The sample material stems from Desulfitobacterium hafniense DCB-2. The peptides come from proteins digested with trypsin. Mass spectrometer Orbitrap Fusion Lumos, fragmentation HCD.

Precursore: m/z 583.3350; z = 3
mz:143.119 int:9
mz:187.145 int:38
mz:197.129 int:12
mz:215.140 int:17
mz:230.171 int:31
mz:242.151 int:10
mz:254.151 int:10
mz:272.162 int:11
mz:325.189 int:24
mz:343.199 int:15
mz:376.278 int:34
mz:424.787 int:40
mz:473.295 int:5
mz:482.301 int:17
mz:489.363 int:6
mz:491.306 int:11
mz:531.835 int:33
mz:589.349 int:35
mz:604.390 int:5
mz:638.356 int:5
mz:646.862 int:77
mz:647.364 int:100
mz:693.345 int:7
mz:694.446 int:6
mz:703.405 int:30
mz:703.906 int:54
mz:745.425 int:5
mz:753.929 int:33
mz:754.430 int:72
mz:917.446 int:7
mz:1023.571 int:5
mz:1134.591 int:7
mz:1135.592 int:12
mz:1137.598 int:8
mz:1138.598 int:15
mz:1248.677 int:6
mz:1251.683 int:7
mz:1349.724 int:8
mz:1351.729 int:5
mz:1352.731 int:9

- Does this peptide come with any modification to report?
  Yes, modified as follows: a TMT 6/10/11-plex tag on K10 and a TMT 6/10/11-plex tag on K12.

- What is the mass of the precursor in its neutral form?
  1746.983 Da, found by subtracting 1.00728 from the m/z and multiplying the difference by 3.

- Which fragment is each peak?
  647.36 (y(7)++ isotope), 646.86 (y(7)++), 424.79 (y(3)++), 187.15 (int. IT-CO), 589.35 (y(6)++), 376.28 (y(1)), 531.84 (y(5)++), 753.93 (y(9)++), 230.17 (tag ion), 703.41 (y(8)++), 325.19 (b(4)-H2O), 482.30 (y(4)++), 215.14 (int. IT), 343.20 (b(4)), 197.13 (int. IT-H2O), 491.31 (y(2)), 272.16 (int. GIT), 254.15 (int. GIT-H2O), 242.15 (b(3)), 473.30 (y(2)-H2O)

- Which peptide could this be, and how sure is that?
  {"AGITIDDVDK[TMT6plex]DK[TMT6plex]": "high, 99%"}

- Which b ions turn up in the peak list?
  b3 and b4.

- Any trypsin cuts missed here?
  The enzyme failed to cut after K10, giving a count of 1.

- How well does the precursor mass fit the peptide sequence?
  The computed m/z is 583.3329; the error is therefore +3.6 ppm.

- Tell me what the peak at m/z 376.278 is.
  You are looking at y(1) at m/z 376.278, which corresponds to the last residue (K), charge 1+.